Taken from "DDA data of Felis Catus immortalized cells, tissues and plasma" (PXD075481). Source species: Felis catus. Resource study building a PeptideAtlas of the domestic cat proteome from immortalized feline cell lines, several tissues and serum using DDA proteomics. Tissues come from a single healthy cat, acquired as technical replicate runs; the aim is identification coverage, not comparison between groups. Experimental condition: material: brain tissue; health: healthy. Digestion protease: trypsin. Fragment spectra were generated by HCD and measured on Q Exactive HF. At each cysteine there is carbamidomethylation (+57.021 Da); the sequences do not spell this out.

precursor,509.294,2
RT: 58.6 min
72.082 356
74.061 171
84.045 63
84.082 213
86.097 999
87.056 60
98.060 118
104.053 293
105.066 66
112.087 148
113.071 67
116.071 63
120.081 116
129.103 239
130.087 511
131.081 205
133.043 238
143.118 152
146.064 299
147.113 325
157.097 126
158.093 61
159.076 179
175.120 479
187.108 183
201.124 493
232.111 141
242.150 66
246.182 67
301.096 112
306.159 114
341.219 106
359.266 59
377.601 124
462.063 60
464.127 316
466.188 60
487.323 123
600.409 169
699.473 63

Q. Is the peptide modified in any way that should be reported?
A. Negative.

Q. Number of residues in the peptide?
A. 9 residues in total.

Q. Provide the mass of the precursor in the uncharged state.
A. Multiplying (m/z − 1.00728) by 2 gives a neutral mass of 1016.573 Da.

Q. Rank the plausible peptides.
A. ASCVLQLVK [secure]

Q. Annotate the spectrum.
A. 72.082 (imm. V); 84.045 (imm. Q-NH3); 84.082 (imm. K-NH3); 86.097 (imm. L/I); 129.103 (y1-H2O); 130.087 (y1-NH3); 131.081 (a2); 133.043 (imm. C(cam)); 147.113 (y1); 159.076 (b2); 242.150 (int. LQ); 246.182 (y2); 301.096 (b3-H2O); 341.219 (int. VLQ); 359.266 (y3); 487.323 (y4); 600.409 (y5); 699.473 (y6)